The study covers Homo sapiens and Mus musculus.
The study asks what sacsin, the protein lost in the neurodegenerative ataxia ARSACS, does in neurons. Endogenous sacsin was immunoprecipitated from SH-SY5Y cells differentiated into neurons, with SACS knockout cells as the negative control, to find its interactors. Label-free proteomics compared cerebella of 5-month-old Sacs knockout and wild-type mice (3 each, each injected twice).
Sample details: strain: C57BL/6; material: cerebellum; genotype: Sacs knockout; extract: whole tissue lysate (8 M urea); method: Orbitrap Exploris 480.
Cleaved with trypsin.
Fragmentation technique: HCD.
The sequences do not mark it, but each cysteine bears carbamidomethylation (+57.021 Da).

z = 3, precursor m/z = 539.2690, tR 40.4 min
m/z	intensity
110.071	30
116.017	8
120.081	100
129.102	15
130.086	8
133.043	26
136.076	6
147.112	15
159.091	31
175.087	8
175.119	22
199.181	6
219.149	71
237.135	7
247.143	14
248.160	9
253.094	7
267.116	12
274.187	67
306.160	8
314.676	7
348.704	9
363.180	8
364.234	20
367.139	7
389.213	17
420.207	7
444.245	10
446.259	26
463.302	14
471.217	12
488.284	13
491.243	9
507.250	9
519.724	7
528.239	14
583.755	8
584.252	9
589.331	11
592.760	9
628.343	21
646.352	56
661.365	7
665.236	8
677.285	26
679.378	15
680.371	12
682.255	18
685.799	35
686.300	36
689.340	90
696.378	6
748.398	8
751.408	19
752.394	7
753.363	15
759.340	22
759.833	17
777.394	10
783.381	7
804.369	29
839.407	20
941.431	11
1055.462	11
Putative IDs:
1) LLHVSECMGTVDVR, 0.99
Formula: C67H114N20O22S2
Calculated mass: 1614.7858 Da
Precursor mass error: -0.4 ppm
Share of listed intensity explained: 31%
Backbone bonds with an ion: 10 of 13
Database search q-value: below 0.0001
Neutral mass: 1614.785 Da
Peak identities:
imm H 110.07
imm C(cam) 133.04
y1 175.12
a2 199.18
y2 274.19
y6-H2O++ 314.68
b3 364.23
y3 389.21
b7++ 420.21
b4 463.30
y4 488.28
y5 589.33
y6-H2O 628.34
y6 646.35
b6-H2O 661.37
b6 679.38
y7 777.39
b7 839.41
Another precursor seems to contribute: VFWENHDPTQGMR [z=3] - b2 247.14, y2 306.16, y3 363.18, y4 491.24, y6 689.34, y7 804.37, y8 941.43, y9 1055.46